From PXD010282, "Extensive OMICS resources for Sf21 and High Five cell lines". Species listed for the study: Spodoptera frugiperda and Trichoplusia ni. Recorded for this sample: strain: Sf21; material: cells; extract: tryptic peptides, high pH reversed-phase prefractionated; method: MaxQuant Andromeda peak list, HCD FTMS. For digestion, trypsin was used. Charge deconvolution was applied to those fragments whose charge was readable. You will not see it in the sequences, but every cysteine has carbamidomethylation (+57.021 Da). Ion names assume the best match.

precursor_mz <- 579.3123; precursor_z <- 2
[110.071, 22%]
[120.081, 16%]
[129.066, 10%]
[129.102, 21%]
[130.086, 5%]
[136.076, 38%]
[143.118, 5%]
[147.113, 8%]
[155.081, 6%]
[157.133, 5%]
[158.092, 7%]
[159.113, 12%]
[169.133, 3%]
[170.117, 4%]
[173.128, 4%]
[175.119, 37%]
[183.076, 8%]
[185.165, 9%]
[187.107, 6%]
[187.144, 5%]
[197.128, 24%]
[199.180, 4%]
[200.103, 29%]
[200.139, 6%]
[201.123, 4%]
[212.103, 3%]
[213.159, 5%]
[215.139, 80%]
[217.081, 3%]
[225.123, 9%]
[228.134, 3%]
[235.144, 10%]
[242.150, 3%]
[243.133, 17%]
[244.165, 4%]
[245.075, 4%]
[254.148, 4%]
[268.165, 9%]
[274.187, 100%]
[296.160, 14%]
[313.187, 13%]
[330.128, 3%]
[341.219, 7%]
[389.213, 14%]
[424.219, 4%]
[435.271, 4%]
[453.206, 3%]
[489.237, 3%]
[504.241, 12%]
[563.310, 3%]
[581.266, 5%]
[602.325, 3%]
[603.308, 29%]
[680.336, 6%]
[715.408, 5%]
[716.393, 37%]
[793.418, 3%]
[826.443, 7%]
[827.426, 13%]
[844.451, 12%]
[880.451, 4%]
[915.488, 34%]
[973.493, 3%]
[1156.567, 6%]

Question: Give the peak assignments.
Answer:
- 175.119: y1 +R
- 274.187: y2 +V
- 389.213: y3 +D
- 504.241: y4 +D
- 603.308: y5 +V
- 716.393: y6 +L
- 844.451: y7 +Q
- 915.488: y8 +A
- 243.133: b2 +EI
- 158.092: y1-NH3
- 826.443: y7-H2O
- 827.426: y7-NH3
- 225.123: b2-H2O
- 296.160: b3-H2O
- 424.219: b4-H2O
- 215.139: a2
- 185.165: LV-CO internal
- 200.103: AQ internal
- 213.159: LV internal
- 242.150: QL internal
- 313.187: IAQ internal
- 330.128: VDD internal
- 341.219: QLV internal

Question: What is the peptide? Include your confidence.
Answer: EIAQLVDDVR (99%)

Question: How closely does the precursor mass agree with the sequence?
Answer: Error in ppm: +1.1 (calculated m/z 579.3117).

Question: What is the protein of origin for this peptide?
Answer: Homeobox protein cut isoform X1 (LOC118274534, A0A9R0EP21, Spodoptera frugiperda), residues 146 to 155.

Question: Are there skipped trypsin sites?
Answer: Zero missed sites.